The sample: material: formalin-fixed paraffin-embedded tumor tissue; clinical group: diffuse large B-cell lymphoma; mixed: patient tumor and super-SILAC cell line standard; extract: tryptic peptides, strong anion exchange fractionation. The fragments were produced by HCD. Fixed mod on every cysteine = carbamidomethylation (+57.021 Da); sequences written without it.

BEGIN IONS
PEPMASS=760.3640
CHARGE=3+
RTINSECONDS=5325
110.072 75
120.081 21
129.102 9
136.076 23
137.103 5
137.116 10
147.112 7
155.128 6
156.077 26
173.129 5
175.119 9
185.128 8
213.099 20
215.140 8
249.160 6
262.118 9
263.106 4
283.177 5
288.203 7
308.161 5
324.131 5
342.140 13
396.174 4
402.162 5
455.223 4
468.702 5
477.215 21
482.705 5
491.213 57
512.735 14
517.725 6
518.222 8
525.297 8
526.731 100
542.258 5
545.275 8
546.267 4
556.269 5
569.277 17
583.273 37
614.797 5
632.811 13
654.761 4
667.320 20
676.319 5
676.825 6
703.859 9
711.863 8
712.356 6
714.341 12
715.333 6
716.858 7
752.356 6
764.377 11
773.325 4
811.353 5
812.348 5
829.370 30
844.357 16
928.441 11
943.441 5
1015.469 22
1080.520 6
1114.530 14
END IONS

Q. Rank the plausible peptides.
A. FNSHESAAHAIVSVN(deam)GTTIEGH (99%)

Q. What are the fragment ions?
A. 156.08 -> y1+; 213.10 -> y2+; 342.14 -> y3+; 455.22 -> y4+; 556.27 -> y5+; 714.34 -> y7+; 829.37 -> y8+; 928.44 -> y9+; 1015.47 -> y10+; 1114.53 -> y11+; 262.12 -> b2+; 773.33 -> b7+; 844.36 -> b8+; 491.21 -> b9++; 526.73 -> b10++; 583.27 -> b11++; 632.81 -> b12++; 676.32 -> b13++; 324.13 -> y3-H2O+; 811.35 -> y8-H2O+; 812.35 -> y8-NH3+; 482.71 -> b9-NH3++; 517.73 -> b10-H2O++; 518.22 -> b10-NH3++; 667.32 -> b13-H2O++; 716.86 -> b14-H2O++; 185.13 -> AI internal; 215.14 -> TI internal; 110.07 -> imm. H; 120.08 -> imm. F; 676.83 -> b13++ isotope